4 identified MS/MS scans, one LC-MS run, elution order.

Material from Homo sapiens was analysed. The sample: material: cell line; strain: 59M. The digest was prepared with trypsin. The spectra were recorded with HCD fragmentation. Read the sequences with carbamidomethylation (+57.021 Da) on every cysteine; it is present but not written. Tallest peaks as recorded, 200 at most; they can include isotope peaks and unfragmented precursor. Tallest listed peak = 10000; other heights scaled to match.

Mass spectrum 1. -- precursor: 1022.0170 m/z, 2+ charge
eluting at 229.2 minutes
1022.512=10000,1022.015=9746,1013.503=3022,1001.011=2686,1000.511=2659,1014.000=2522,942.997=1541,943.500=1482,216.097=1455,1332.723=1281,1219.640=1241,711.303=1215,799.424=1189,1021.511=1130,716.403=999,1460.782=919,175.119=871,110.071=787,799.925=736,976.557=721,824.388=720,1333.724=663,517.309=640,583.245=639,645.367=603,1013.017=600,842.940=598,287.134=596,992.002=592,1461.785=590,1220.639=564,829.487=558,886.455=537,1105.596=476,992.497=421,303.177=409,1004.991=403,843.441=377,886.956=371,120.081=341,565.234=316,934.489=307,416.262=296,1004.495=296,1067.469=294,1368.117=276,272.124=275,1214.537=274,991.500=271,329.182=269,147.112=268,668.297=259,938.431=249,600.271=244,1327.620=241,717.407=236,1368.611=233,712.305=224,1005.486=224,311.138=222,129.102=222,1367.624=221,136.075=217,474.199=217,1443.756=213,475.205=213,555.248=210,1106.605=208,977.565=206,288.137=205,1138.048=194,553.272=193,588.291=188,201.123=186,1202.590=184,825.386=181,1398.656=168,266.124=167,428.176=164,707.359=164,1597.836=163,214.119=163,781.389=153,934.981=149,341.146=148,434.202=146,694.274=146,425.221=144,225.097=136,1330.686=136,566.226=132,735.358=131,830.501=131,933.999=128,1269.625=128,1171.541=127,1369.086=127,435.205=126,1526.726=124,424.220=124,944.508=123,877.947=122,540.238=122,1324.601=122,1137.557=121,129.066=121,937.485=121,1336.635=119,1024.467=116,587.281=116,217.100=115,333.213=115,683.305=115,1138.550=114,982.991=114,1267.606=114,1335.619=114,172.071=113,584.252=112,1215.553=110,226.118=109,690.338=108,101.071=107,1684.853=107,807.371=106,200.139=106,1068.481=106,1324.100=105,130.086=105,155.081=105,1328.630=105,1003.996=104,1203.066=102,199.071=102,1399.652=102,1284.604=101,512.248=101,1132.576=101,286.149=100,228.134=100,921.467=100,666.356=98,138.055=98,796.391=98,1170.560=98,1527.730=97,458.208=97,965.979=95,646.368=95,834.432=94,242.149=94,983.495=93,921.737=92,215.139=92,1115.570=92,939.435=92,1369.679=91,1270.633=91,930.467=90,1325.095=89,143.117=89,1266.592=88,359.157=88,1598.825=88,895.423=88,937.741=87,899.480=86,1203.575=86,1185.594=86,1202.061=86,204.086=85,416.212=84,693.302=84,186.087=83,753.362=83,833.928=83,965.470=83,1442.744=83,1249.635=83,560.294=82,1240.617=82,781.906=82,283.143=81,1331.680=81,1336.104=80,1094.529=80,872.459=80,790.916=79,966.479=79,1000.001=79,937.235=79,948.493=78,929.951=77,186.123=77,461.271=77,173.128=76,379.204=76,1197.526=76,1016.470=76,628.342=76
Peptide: (+43.01)-DLSSHQLNEFLAQTLQR
Reliability: high
Elemental formula: C87H139N27O30 | Protein: Leukotriene A-4 hydrolase (LTA4H, P09960) | Precursor neutral mass: 2042.019 Da
Assigned peaks: 101.07 immonium Q, 110.07 immonium H, 120.08 immonium F, 173.13 internal-LS-CO, 175.12 y1, 200.14 internal-LN-CO, 201.12 internal-LS, 215.14 internal-TL, 225.10 internal-SH, 228.13 internal-LN, 242.15 internal-QL, 266.12 internal-HQ, 272.12 b2, 286.15 y2-NH3, 303.18 y2, 341.15 b3-H2O, 359.16 b3, 416.26 y3, 428.18 b4-H2O, 517.31 y4, 555.25 a5, 565.23 b5-H2O, 583.25 b5, 584.25 b5 13C, 628.34 y5-NH3, 645.37 y5, 646.37 y5 13C, 683.31 a6, 694.27 b6-NH3, 711.30 b6, 712.31 b6 13C, 716.40 y6, 717.41 y6 13C, 790.92 y13-NH3^2, 796.39 a7, 799.42 y13^2, 799.93 y13^2 13C, 824.39 b7, 825.39 b7 13C, 829.49 y7, 833.93 y14-H2O^2, 834.43 y14-NH3^2, 842.94 y14^2, 843.44 y14^2 13C, 877.95 y15-NH3^2, 886.46 y15^2, 886.96 y15^2 13C, 934.00 y16-H2O^2, 934.49 y16-NH3^2, 938.43 b8, 939.44 b8 13C, 943.00 y16^2, 943.50 y16^2 13C, 976.56 y8, 977.57 y8 13C, 1013.02 precursor-H2O^2, 1013.50 precursor-NH3^2, 1014.00 precursor-NH3^2 13C, 1022.02 precursor^2, 1022.51 precursor^2 13C, 1067.47 b9, 1068.48 b9 13C, 1105.60 y9, 1106.61 y9 13C, 1214.54 b10, 1219.64 y10, 1220.64 y10 13C, 1327.62 b11, 1328.63 b11 13C, 1332.72 y11, 1333.72 y11 13C, 1398.66 b12, 1399.65 b12 13C, 1443.76 y12-NH3, 1460.78 y12, 1461.79 y12 13C, 1526.73 b13, 1527.73 b13 13C, 1597.84 y13

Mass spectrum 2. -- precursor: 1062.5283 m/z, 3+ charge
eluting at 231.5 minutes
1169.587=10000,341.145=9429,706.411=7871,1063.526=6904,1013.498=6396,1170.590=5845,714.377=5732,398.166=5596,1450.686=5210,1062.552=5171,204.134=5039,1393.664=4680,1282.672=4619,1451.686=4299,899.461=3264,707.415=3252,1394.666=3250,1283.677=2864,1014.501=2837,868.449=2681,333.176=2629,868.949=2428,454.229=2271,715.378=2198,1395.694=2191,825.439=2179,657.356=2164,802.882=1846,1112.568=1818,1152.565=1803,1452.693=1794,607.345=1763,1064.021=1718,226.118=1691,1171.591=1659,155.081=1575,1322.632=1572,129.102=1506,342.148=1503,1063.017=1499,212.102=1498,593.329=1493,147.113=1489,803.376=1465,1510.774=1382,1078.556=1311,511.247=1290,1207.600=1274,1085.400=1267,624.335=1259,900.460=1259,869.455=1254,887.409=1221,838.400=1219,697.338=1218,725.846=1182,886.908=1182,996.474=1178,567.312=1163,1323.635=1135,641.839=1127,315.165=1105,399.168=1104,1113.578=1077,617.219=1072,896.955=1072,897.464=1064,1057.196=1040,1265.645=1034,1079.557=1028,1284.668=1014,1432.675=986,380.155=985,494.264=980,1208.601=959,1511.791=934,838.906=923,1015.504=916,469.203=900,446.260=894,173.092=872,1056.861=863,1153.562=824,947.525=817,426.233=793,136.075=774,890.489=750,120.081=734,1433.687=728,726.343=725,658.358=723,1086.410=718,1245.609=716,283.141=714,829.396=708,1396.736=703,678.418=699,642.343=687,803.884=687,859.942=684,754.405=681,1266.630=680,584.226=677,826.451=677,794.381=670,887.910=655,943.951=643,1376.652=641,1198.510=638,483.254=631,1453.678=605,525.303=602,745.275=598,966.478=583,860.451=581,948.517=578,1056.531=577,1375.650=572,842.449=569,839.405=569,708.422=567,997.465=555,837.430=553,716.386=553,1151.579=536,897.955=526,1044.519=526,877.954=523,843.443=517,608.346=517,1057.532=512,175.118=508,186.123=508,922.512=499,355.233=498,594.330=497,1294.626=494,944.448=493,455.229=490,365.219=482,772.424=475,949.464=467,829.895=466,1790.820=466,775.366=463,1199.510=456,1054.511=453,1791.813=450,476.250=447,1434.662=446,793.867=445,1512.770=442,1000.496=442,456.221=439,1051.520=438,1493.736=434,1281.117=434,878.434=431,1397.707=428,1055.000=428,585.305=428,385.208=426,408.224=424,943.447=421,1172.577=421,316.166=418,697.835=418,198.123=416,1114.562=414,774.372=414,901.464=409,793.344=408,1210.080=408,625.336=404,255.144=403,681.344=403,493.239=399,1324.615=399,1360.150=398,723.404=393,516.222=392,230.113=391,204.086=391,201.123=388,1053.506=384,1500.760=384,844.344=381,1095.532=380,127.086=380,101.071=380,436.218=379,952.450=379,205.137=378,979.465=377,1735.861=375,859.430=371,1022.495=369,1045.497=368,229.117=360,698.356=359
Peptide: VPGPLEIPSGMEDAGPGADIIGVNGQGPNLEGK
Reliability: high
Elemental formula: C137H221N37O48S | Protein: Nestin (NES, P48681) | Precursor neutral mass: 3184.563 Da
Assigned peaks: 101.07 immonium Q, 127.09 internal-PG-CO, 129.10 y1-H2O, 147.11 y1, 155.08 internal-PG, 186.12 y2-H2O, 201.12 internal-DI-CO, 204.13 y2, 205.14 y2 13C, 212.10 internal-PN, 226.12 internal-AGP, 229.12 internal-DI, 283.14 internal-QGP, 315.17 y3-H2O, 316.17 y3-H2O 13C, 333.18 y3, 341.15 internal-DAGP, 342.15 internal-DAGP 13C, 365.22 internal-PGPL, 446.26 y4, 454.23 internal-PNLE, 455.23 internal-PNLE 13C, 511.25 internal-PNLEG, 567.31 internal-PGADII, 593.33 b6, 594.33 b6 13C, 607.35 internal-PGPLEI, 608.35 internal-PGPLEI 13C, 617.22 internal-PSGMED, 641.84 y13^2, 642.34 y13^2 13C, 657.36 y6, 658.36 y6 13C, 678.42 a7, 706.41 b7, 707.42 b7 13C, 708.42 b7 13C2, 714.38 y7, 715.38 y7 13C, 716.39 y7 13C2, 859.94 y18-NH3^2, 868.45 y18^2, 868.95 y18^2 13C, 869.46 y18^2 13C2, 890.49 b9, 896.96 y19^2, 897.46 y19^2 13C, 899.46 y9, 900.46 y9 13C, 901.46 y9 13C2, 947.53 b10, 996.47 y10-NH3, 1013.50 y10, 1014.50 y10 13C, 1015.50 y10 13C2, 1054.51 y22^2, 1056.53 precursor-H2O^3, 1056.86 precursor-H2O^3 13C, 1057.20 precursor-H2O^3 13C2, 1057.53 precursor-H2O^3 13C3, 1078.56 b11, 1079.56 b11 13C, 1095.53 y11-NH3, 1112.57 y11, 1113.58 y11 13C, 1151.58 y12-H2O, 1152.57 y12-NH3, 1153.56 y12-NH3 13C, 1169.59 y12, 1170.59 y12 13C, 1171.59 y12 13C2, 1207.60 b12, 1208.60 b12 13C, 1265.65 y13-NH3, 1282.67 y13, 1283.68 y13 13C, 1294.63 a13, 1322.63 b13, 1323.64 b13 13C, 1375.65 b14-H2O, 1376.65 b14-H2O 13C, 1393.66 b14, 1394.67 b14 13C, 1432.68 b15-H2O, 1433.69 b15-H2O 13C, 1450.69 b15, 1451.69 b15 13C, 1452.69 b15 13C2, 1510.77 y15, 1790.82 b19, 1791.81 b19 13C

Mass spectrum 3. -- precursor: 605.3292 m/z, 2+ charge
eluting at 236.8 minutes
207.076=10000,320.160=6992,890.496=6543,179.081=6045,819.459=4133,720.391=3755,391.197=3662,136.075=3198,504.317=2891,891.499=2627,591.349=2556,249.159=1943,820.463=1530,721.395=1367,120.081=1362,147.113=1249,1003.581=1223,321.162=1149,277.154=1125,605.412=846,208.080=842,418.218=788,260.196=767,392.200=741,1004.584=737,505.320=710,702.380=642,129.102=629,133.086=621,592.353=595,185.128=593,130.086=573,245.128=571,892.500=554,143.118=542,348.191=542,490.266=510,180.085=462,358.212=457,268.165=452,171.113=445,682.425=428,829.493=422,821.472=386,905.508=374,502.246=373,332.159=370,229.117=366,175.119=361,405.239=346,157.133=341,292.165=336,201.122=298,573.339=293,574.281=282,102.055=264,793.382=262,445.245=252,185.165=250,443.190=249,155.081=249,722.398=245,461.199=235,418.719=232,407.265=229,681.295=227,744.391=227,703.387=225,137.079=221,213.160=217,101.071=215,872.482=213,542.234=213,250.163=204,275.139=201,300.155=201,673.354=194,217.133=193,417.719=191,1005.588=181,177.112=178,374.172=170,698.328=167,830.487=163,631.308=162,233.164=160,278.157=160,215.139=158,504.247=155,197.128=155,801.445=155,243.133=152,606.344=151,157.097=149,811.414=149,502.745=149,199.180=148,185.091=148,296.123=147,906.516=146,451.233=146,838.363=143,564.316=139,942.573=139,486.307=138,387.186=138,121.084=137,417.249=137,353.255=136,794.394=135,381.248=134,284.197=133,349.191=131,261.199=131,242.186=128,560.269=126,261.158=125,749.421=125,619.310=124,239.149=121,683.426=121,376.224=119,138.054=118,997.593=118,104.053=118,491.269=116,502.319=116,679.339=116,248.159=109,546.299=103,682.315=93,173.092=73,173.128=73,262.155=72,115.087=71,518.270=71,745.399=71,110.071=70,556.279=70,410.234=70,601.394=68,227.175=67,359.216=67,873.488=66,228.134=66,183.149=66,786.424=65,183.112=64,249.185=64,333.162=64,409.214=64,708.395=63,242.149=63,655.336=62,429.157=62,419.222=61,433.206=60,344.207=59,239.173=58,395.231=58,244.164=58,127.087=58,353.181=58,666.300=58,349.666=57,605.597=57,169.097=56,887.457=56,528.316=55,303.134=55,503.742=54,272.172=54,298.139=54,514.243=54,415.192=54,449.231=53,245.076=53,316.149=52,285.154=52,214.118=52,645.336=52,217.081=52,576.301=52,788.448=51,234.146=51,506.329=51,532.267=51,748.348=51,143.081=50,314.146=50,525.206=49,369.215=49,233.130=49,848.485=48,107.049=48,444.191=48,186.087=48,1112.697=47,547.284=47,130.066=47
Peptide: (+43.01)-YLAVESPFLK
Reliability: high
Elemental formula: C58H88N12O16 | Protein: Carnitine O-palmitoyltransferase 1, liver isoform (CPT1A, P50416) | Precursor neutral mass: 1208.644 Da
Assigned peaks: 102.06 immonium E, 120.08 immonium F, 121.08 immonium F 13C, 129.10 y1-H2O, 130.09 y1-NH3, 136.08 immonium Y, 137.08 immonium Y 13C, 143.12 internal-AV-CO, 147.11 y1, 157.10 internal-SP-CO, 157.13 internal-LA-CO, 171.11 internal-AV, 179.08 a1, 180.09 a1 13C, 185.09 internal-SP, 185.13 internal-LA, 201.12 internal-VE-CO, 207.08 b1, 208.08 b1 13C, 217.08 internal-ES, 217.13 internal-PF-CO, 229.12 internal-VE, 233.16 internal-FL-CO, 242.19 y2-H2O, 245.13 internal-PF, 260.20 y2, 261.16 internal-FL, 261.20 y2 13C, 284.20 internal-LAV, 292.17 a2, 298.14 internal-VES-H2O, 300.16 internal-AVE, 316.15 internal-VES, 320.16 b2, 321.16 b2 13C, 332.16 internal-SPF, 333.16 internal-SPF 13C, 358.21 internal-PFL, 359.22 internal-PFL 13C, 387.19 internal-AVES, 391.20 b3, 392.20 b3 13C, 407.27 y3, 410.23 y7^2, 445.25 internal-SPFL, 461.20 internal-ESPF, 486.31 y4-H2O, 490.27 b4, 491.27 b4 13C, 504.32 y4, 505.32 y4 13C, 506.33 y4 13C2, 573.34 y5-H2O, 591.35 y5, 592.35 y5 13C, 619.31 b5, 702.38 y6-H2O, 703.39 y6-H2O 13C, 720.39 y6, 721.40 y6 13C, 722.40 y6 13C2, 801.45 y7-H2O, 819.46 y7, 820.46 y7 13C, 821.47 y7 13C2, 872.48 y8-H2O, 873.49 y8-H2O 13C, 890.50 y8, 891.50 y8 13C, 892.50 y8 13C2, 1003.58 y9, 1004.58 y9 13C, 1005.59 y9 13C2

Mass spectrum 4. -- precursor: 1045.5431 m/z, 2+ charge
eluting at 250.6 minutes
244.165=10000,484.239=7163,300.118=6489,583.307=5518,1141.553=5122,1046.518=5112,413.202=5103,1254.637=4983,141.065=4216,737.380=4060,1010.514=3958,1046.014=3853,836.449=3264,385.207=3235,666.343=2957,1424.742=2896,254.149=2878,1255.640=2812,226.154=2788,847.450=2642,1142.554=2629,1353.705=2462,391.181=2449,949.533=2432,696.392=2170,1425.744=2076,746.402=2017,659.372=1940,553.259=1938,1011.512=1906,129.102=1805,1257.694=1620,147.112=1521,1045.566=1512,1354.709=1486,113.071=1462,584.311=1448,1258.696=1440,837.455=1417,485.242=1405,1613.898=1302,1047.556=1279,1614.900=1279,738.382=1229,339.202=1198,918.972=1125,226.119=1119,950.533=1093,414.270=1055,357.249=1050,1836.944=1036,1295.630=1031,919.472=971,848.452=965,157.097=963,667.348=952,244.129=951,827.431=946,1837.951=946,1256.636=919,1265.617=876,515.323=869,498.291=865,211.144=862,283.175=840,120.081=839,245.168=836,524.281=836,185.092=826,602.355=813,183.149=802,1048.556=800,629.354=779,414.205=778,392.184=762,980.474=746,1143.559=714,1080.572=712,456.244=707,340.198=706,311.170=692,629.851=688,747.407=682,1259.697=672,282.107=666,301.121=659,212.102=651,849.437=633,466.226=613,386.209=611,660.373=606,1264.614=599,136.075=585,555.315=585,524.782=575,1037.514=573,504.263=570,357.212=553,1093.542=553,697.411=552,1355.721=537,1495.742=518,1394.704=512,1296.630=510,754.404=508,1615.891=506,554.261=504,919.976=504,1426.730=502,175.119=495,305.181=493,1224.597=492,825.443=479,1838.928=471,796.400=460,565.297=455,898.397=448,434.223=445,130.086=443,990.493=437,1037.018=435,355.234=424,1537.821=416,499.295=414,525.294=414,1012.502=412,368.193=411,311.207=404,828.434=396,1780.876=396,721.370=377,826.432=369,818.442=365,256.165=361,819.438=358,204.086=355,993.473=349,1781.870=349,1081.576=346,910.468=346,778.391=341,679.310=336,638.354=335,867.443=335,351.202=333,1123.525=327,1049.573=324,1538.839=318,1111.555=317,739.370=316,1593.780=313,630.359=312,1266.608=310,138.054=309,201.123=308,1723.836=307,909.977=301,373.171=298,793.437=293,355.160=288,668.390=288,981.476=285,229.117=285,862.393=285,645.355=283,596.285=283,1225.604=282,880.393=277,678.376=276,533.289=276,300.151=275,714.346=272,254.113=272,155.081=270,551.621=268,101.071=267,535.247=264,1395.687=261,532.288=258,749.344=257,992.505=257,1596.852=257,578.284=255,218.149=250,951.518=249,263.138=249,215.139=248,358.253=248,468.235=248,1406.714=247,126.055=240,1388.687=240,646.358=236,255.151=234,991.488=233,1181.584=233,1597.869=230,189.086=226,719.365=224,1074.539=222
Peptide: (+43.01)-PLPSDIAVIMYTSGSTGLPK
Reliability: high
Elemental formula: C93H152N22O30S | Protein: Fatty acid CoA ligase Acsl3 (ACSL3, O95573) | Precursor neutral mass: 2089.072 Da
Assigned peaks: 113.07 a1, 129.10 y1-H2O, 130.09 y1-NH3, 136.08 immonium Y, 141.07 b1, 147.11 y1, 157.10 internal-PS-CO, 183.15 internal-LP-CO, 185.09 internal-PS, 189.09 internal-TS, 201.12 internal-DI-CO, 211.14 internal-LP, 226.15 a2, 229.12 internal-DI, 244.17 y2, 245.17 y2 13C, 254.15 b2, 255.15 b2 13C, 282.11 internal-PSD-H2O, 300.12 internal-PSD, 301.12 internal-PSD 13C, 351.20 b3, 357.25 y3, 358.25 y3 13C, 413.20 internal-LPSD, 414.21 internal-LPSD 13C, 414.27 y4, 484.24 internal-PSDIA, 485.24 internal-PSDIA 13C, 498.29 y5-NH3, 499.30 y5-NH3 13C, 535.25 b5-H2O, 553.26 b5, 554.26 b5 13C, 583.31 internal-PSDIAV, 584.31 internal-PSDIAV 13C, 602.36 y6, 638.35 a6, 659.37 y7, 660.37 y7 13C, 666.34 b6, 667.35 b6 13C, 719.37 b7-H2O, 737.38 b7, 738.38 b7 13C, 746.40 y8, 747.41 y8 13C, 818.44 b8-H2O, 819.44 b8-H2O 13C, 836.45 b8, 837.46 b8 13C, 847.45 y9, 848.45 y9 13C, 918.97 y18^2, 919.47 y18^2 13C, 919.98 y18^2 13C2, 949.53 b9, 950.53 b9 13C, 992.51 y10-H2O, 1010.51 y10, 1011.51 y10 13C, 1080.57 b10, 1081.58 b10 13C, 1141.55 y11, 1142.55 y11 13C, 1143.56 y11 13C2, 1254.64 y12, 1255.64 y12 13C, 1256.64 y12 13C2, 1353.71 y13, 1354.71 y13 13C, 1355.72 y13 13C2, 1424.74 y14, 1425.74 y14 13C, 1537.82 y15, 1836.94 y18, 1837.95 y18 13C